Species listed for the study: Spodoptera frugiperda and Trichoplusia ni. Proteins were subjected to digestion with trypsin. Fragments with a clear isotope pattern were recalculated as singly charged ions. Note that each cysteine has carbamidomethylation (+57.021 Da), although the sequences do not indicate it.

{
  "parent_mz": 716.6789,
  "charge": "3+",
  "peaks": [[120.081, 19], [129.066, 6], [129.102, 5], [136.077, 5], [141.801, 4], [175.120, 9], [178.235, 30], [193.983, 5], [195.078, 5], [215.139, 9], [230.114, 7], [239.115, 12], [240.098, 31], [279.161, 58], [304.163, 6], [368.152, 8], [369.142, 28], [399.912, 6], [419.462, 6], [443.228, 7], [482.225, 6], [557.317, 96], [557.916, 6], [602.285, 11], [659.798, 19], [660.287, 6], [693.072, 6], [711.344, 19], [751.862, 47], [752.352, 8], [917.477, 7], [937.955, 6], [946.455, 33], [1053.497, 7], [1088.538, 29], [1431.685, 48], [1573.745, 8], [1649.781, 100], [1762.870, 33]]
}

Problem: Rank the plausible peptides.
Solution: QQEIFALDDLSESDPRER (firm)

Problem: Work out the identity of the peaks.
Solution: 1649.78 is y14 | 557.32 is y4 | 279.16 is y4^2+ | 1431.69 is y12 | 751.86 is y13^2+ | 1762.87 is y15 | 946.46 is y16^2+ | 240.10 is b2-NH3 | 1088.54 is y9 | 369.14 is b3-NH3 | 659.80 is y11^2+ | 120.08 is Imm-F | 239.12 is b2-H2O | 602.29 is y10^2+ | 175.12 is y1 | 482.23 is b4-NH3 | 937.96 is y16-NH3^2+ | 304.16 is y2

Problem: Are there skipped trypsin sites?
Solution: 1; cleavage was missed after R16.